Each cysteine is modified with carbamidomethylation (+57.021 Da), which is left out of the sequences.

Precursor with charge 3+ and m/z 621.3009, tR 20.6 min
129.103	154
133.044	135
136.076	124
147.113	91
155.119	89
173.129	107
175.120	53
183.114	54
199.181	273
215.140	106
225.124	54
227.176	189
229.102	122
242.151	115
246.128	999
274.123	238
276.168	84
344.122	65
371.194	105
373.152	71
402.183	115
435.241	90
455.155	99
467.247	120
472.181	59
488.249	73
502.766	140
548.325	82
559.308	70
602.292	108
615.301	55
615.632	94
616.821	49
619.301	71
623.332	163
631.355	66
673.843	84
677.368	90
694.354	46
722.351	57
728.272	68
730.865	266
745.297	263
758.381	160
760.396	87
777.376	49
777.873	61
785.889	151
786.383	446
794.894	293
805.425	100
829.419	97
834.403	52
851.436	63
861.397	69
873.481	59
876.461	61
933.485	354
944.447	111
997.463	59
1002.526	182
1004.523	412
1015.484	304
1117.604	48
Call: CLQNNDIAGAQELCKK 99%
Modifications: only the fixed ones; Bond coverage: 14 of 15; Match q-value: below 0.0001; Neutral mass: 1860.881 Da
Identified fragments:
129.103	154 y_1-H2O
133.044	135 a_1
136.076	124 unknown
147.113	91 y_1
155.119	89 unknown
173.129	107 unknown
175.120	53 unknown
183.114	54 unknown
199.181	273 unknown
215.140	106 unknown
225.124	54 unknown
227.176	189 unknown
229.102	122 unknown
242.151	115 internal LQ
246.128	999 a_2
274.123	238 b_2
276.168	84 unknown
344.122	65 internal NND
371.194	105 internal QEL
373.152	71 unknown
402.183	115 b_3
435.241	90 y_3
455.155	99 unknown
467.247	120 y_8²⁺
472.181	59 internal QNND
488.249	73 unknown
502.766	140 y_9²⁺
548.325	82 y_4
559.308	70 y_10²⁺
602.292	108 unknown
615.301	55 precursor-H2O³⁺
615.632	94 precursor-NH3³⁺
616.821	49 y_11²⁺
619.301	71 unknown
623.332	163 unknown
631.355	66 unknown
673.843	84 y_12²⁺
677.368	90 y_5
694.354	46 unknown
722.351	57 y_13-NH3²⁺
728.272	68 b_6-NH3
730.865	266 y_13²⁺
745.297	263 b_6
758.381	160 unknown
760.396	87 unknown
777.376	49 unknown
777.873	61 unknown
785.889	151 y_14-H2O²⁺
786.383	446 y_14-NH3²⁺
794.894	293 y_14²⁺
805.425	100 y_6
829.419	97 unknown
834.403	52 unknown
851.436	63 y_15²⁺
861.397	69 unknown
873.481	59 unknown
876.461	61 y_7
933.485	354 y_8
944.447	111 unknown
997.463	59 unknown
1002.526	182 unknown
1004.523	412 y_9
1015.484	304 unknown
1117.604	48 y_10

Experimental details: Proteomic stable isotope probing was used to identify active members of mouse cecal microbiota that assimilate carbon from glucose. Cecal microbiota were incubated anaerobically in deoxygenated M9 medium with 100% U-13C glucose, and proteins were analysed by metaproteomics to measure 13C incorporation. Sample conditions: organism: mouse cecal microbiota; treatment: 100% U-13C glucose labelling; medium: deoxygenated M9 medium with 0.3 g/L sodium thioglycolate; setting: anaerobic incubation. Protease: trypsin. MS/MS on Orbitrap Fusion Lumos, fragmentation by HCD.